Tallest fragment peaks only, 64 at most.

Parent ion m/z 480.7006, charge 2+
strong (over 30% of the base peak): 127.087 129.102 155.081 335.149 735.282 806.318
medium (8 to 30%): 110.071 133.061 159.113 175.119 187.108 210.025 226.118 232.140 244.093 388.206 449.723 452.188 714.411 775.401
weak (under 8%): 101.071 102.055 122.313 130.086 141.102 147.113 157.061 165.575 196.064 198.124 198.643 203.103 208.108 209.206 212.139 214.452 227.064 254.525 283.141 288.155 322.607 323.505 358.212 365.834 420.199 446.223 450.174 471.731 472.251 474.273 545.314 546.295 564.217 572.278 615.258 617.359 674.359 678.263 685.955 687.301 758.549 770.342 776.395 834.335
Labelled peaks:
175.119 y1
335.149 y2
450.174 y3
564.217 y4
678.263 y5
735.282 y6
806.318 y7
452.188 y8++
155.081 b2
226.118 b3
283.141 b4
208.108 b3-H2O
127.087 a2
198.124 a3
First choice: GPAGNNDC(cam)R [99%]
Modifications: carbamidomethylation on C8
Molecular formula: C35H57N15O15S
Theoretical neutral mass: 959.3879 Da
Mass error: -1.3 ppm
Intensity explained: 54%
Bond coverage: 8 of 8
Taxon: Mus musculus
Order not fixed by the main ion series: none
Likely also present: SVTEAGNRK [z=2] - y1 147.113, b2 187.108, b3 288.155, y5 545.314, y6 674.359, y7 775.401

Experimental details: The specimen is from Mus musculus. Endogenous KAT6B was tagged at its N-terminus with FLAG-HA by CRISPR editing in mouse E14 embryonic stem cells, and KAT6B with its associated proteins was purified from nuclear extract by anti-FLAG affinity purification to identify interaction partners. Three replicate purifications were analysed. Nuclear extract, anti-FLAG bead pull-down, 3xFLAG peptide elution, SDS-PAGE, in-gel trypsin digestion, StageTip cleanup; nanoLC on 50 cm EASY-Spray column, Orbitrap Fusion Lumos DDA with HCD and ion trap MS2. Sample conditions: strain: E14 embryonic stem cells; material: nuclear extract; genotype: endogenous N-terminal FLAG-HA-tagged Kat6b; treatment: FLAG affinity purification, bait KAT6B; extract: anti-FLAG pull-down eluate, in-gel trypsin digest. Digested with trypsin. Setup: Orbitrap Fusion Lumos, HCD.